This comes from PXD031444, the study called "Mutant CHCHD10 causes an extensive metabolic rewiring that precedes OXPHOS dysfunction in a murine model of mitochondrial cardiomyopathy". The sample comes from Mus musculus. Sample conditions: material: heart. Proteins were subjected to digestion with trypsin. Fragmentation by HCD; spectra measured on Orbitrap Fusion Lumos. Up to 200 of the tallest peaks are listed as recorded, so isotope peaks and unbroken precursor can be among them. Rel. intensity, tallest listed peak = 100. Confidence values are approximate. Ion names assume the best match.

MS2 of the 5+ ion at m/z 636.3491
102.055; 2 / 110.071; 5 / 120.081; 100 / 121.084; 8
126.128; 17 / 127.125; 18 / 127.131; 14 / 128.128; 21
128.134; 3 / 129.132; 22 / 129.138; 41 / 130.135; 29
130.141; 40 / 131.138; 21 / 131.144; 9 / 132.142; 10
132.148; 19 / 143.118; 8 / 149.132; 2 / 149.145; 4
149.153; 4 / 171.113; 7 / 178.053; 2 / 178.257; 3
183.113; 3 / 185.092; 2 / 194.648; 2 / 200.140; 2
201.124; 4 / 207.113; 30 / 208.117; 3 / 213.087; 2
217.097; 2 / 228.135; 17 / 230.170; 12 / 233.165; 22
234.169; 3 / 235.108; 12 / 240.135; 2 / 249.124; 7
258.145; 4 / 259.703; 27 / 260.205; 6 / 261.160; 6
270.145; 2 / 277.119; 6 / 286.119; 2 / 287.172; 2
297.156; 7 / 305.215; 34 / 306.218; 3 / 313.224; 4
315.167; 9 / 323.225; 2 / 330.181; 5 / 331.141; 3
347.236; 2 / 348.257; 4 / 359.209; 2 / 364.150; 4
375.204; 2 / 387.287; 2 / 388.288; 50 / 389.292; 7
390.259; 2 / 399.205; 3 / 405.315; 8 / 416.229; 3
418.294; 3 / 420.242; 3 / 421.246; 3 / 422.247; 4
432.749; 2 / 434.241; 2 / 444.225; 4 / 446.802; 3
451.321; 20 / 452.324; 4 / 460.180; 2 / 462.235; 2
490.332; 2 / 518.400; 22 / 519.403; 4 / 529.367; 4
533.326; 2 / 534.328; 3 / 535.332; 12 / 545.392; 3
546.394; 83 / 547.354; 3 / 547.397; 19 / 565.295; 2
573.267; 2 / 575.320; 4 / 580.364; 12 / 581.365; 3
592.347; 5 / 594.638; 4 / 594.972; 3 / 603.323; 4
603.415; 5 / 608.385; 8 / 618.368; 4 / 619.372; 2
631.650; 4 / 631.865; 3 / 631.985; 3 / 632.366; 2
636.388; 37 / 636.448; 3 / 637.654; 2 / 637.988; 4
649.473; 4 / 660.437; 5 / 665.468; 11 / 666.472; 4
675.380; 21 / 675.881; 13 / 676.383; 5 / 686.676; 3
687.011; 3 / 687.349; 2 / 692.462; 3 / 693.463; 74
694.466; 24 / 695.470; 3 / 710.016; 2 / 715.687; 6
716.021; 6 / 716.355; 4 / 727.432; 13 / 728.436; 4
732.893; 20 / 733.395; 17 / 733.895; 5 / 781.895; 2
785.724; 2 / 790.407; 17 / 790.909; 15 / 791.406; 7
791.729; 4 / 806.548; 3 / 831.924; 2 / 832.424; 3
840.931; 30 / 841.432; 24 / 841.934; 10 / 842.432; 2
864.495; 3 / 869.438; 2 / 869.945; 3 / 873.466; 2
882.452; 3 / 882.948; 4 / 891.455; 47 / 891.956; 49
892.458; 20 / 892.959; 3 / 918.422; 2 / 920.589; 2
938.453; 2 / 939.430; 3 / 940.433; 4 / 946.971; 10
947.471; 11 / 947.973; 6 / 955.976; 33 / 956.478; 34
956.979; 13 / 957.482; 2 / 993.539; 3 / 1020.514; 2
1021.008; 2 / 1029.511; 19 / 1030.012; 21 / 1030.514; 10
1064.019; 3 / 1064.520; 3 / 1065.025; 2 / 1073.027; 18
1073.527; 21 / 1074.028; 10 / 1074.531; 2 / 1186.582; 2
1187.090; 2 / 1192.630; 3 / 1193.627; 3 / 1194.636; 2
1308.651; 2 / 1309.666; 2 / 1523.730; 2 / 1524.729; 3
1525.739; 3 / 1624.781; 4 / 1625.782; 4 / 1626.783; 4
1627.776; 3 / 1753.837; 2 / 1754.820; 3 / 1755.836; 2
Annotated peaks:
| m/z | ion |
|---|---|
| 102.055 | imm E |
| 110.071 | imm H |
| 120.081 | imm F |
| 121.084 | imm F isotope |
| 126.128 | tag reporter |
| 127.125 | tag reporter |
| 127.131 | tag reporter |
| 128.128 | tag reporter |
| 128.134 | tag reporter |
| 129.132 | tag reporter |
| 129.138 | tag reporter |
| 130.135 | tag reporter |
| 130.141 | tag reporter |
| 131.138 | tag reporter |
| 131.144 | tag reporter |
| 132.142 | tag reporter |
| 132.148 | tag reporter |
| 143.118 | internal IG-CO |
| 171.113 | internal IG |
| 183.113 | internal LS-H2O |
| 201.124 | internal LS |
| 207.113 | internal SF-CO |
| 208.117 | internal SF-CO isotope |
| 217.097 | internal SF-H2O |
| 228.135 | internal IGG |
| 233.165 | internal LF-CO |
| 234.169 | internal LF-CO isotope |
| 235.108 | internal SF |
| 240.135 | internal GLS-H2O |
| 249.124 | internal FE-CO |
| 258.145 | internal GLS |
| 261.160 | internal LF |
| 277.119 | internal FE |
| 305.215 | whole tag |
| 306.218 | whole tag isotope |
| 315.167 | internal GGLS |
| 347.236 | b3++ |
| 364.150 | internal SFE |
| 375.204 | internal FIGG |
| 405.315 | a1 |
| 432.749 | y4++ |
| 451.321 | y1 |
| 452.324 | y1 isotope |
| 518.400 | a2 |
| 519.403 | a2 isotope |
| 529.367 | b2-NH3 |
| 546.394 | b2 |
| 547.397 | b2 isotope |
| 575.320 | y6++ |
| 580.364 | y2 |
| 581.365 | y2 isotope |
| 594.638 | y12+++ |
| 594.972 | y12+++ isotope |
| 631.865 | y7++ |
| 632.366 | y7++ isotope |
| 665.468 | a3 |
| 666.472 | a3 isotope |
| 675.380 | y8++ |
| 675.881 | y8++ isotope |
| 676.383 | y8++ 2nd isotope |
| 686.676 | y14+++ |
| 687.011 | y14+++ isotope |
| 687.349 | y14+++ 2nd isotope |
| 693.463 | b3 |
| 694.466 | b3 isotope |
| 695.470 | b3 2nd isotope |
| 715.687 | y15+++ |
| 716.021 | y15+++ isotope |
| 716.355 | y15+++ 2nd isotope |
| 727.432 | y3 |
| 728.436 | y3 isotope |
| 732.893 | y9++ |
| 733.395 | y9++ isotope |
| 733.895 | y9++ 2nd isotope |
| 781.895 | y10-NH3++ |
| 790.407 | y10++ |
| 790.909 | y10++ isotope |
| 791.406 | y10++ 2nd isotope |
| 806.548 | b4 |
| 831.924 | y11-H2O++ |
| 832.424 | y11-NH3++ |
| 840.931 | y11++ |
| 841.432 | y11++ isotope |
| 841.934 | y11++ 2nd isotope |
| 842.432 | y11++ 3rd isotope |
| 864.495 | y4 |
| 882.452 | y12-H2O++ |
| 882.948 | y12-NH3++ |
| 891.455 | y12++ |
| 891.956 | y12++ isotope |
| 892.458 | y12++ 2nd isotope |
| 892.959 | y12++ 3rd isotope |
| 920.589 | b6 |
| 946.971 | y13-H2O++ |
| 947.471 | y13-H2O++ isotope |
| 947.973 | y13-H2O++ 2nd isotope |
| 955.976 | y13++ |
| 956.478 | y13++ isotope |
| 956.979 | y13++ 2nd isotope |
| 957.482 | y13++ 3rd isotope |
| 993.539 | y5 |
| 1020.514 | y14-H2O++ |
| 1021.008 | y14-H2O++ isotope |
| 1029.511 | y14++ |
| 1030.012 | y14++ isotope |
| 1030.514 | y14++ 2nd isotope |
| 1064.019 | y15-H2O++ |
| 1064.520 | y15-H2O++ isotope |
| 1065.025 | y15-H2O++ 2nd isotope |
| 1073.027 | y15++ |
| 1073.527 | y15++ isotope |
| 1074.028 | y15++ 2nd isotope |
| 1074.531 | y15++ 3rd isotope |
| 1186.582 | y18++ |
| 1187.090 | y18++ isotope |
Interpretation: K[TMTpro]LFIGGLSFETTDDSLREHFEK[TMTpro]
Match probability: 99%
PTMs: a TMTpro tag on K1 and a TMTpro tag on K22 | Elemental formula: C132[13C]14H227N31[15N]4O43 | Monoisotopic mass: 3176.7003 Da | Mass error: +2.8 ppm | Share of listed intensity explained: 80% | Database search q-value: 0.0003 | Observed mass: 3176.709 Da | Residues the ladder does not order: K1-L2